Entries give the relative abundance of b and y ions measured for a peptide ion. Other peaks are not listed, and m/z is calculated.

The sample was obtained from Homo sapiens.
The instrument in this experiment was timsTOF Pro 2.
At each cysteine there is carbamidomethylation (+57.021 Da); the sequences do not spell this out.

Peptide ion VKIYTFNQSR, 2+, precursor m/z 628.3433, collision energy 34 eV
341.255 : 323 <b3>; 504.252 : 456 <y4>
504.318 : 1000 <b4>; 752.369 : 353 <y6>
915.432 : 676 <y7>; 1028.516 : 323 <y8>

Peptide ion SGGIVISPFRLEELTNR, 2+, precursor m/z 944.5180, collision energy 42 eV
315.166 : 828 <b4>; 414.235 : 1000 <b5>
503.294 : 531 <y4>; 632.336 : 219 <y5>
761.379 : 688 <y6>; 1256.700 : 391 <b12>
1385.742 : 203 <b13>

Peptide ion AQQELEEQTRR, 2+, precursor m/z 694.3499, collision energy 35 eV
200.103 : 918 <b2>; 328.162 : 1000 <b3>
331.220 : 488 <y2>; 432.268 : 233 <y3>
457.204 : 360 <b4>; 560.326 : 942 <y4>
570.288 : 1000 <b5>; 689.369 : 430 <y5>
818.411 : 267 <y6>; 828.373 : 488 <b7>
931.496 : 360 <y7>; 1188.597 : 582 <y9>
1213.581 : 128 <b10>

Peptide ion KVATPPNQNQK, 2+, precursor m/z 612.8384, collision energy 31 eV
299.208 : 479 <b3>; 400.255 : 1000 <b4>
728.369 : 229 <y6>; 825.421 : 875 <y7>
926.469 : 1000 <y8>; 950.505 : 542 <b9>
997.506 : 604 <y9>

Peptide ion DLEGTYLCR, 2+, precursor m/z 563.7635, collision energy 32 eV
335.150 : 530 <y2>; 448.234 : 416 <y3>
611.297 : 302 <y4>; 712.345 : 577 <y5>
769.366 : 1000 <y6>; 898.409 : 396 <y7>

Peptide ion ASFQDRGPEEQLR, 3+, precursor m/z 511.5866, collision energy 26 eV
416.262 : 50 <y3>; 492.765 : 324 <y8^2>
545.304 : 116 <y4>; 550.278 : 645 <y9^2>
614.307 : 1000 <y10^2>; 674.347 : 193 <y5>
687.842 : 394 <y11^2>; 731.358 : 428 <y12^2>
771.400 : 212 <y6>; 828.421 : 89 <y7>

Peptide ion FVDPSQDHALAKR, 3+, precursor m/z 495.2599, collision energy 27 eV
303.214 : 220 <y2>; 348.219 : 681 <y6^2>
374.251 : 517 <y3>; 469.762 : 835 <y8^2>
487.335 : 341 <y4>; 513.278 : 780 <y9^2>
558.372 : 956 <y5>; 561.804 : 1000 <y10^2>
619.318 : 527 <y11^2>; 668.852 : 132 <y12^2>
695.431 : 264 <y6>; 810.458 : 132 <y7>
938.517 : 220 <y8>; 1025.549 : 758 <y9>

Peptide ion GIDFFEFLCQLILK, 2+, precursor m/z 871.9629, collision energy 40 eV
286.140 : 133 <b3>; 433.208 : 626 <b4>
486.365 : 1000 <y4>; 580.277 : 759 <b5>
709.319 : 253 <b6>; 774.454 : 988 <y6>
856.388 : 133 <b7>; 887.538 : 277 <y7>
1034.607 : 530 <y8>; 1163.649 : 253 <y9>
1310.718 : 349 <y10>

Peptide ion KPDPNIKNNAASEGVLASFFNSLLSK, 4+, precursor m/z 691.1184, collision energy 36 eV
347.229 : 156 <y3>; 460.313 : 172 <y4>
546.793 : 438 <b10^2>; 547.345 : 359 <y5>
582.312 : 172 <b11^2>; 625.828 : 703 <b12^2>
661.388 : 906 <y6>; 665.362 : 156 <b6>
718.860 : 359 <b14^2>; 768.394 : 578 <b15^2>
808.456 : 688 <y7>; 907.500 : 750 <b8>
977.505 : 734 <b19^2>; 1042.557 : 1000 <y9>
1163.617 : 672 <b11>

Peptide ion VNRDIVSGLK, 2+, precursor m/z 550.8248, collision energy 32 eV
404.250 : 165 <y4>; 485.247 : 759 <b4>
503.319 : 443 <y5>; 598.331 : 506 <b5>
697.399 : 646 <b6>; 731.430 : 127 <y7>
784.431 : 532 <b7>; 841.453 : 1000 <b8>
954.537 : 557 <b9>; 1001.574 : 367 <y9>

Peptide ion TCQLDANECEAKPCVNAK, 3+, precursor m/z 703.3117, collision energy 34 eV
218.150 : 450 <y2>; 262.086 : 125 <b2>
332.193 : 538 <y3>; 390.144 : 275 <b3>
591.292 : 1000 <y5>; 618.255 : 450 <b5>
653.300 : 475 <y11^2>; 688.345 : 288 <y6>
710.321 : 575 <y12^2>; 745.840 : 137 <y13^2>
803.335 : 450 <b7>; 803.353 : 712 <y14^2>
816.440 : 300 <y7>; 859.895 : 538 <y15^2>
887.477 : 137 <y8>; 923.925 : 462 <y16^2>
1176.550 : 825 <y10>; 1605.700 : 712 <y14>

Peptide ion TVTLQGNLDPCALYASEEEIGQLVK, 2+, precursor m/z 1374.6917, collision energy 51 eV
359.265 : 116 <y3>; 544.345 : 244 <y5>
600.335 : 128 <b6>; 657.429 : 465 <y6>
714.378 : 512 <b7>; 942.489 : 244 <b9>
1044.557 : 1000 <y9>; 1131.589 : 453 <y10>
1199.573 : 244 <b11>; 1202.626 : 244 <y11>
1365.690 : 279 <y12>; 1383.694 : 302 <b13>
1617.794 : 151 <b15>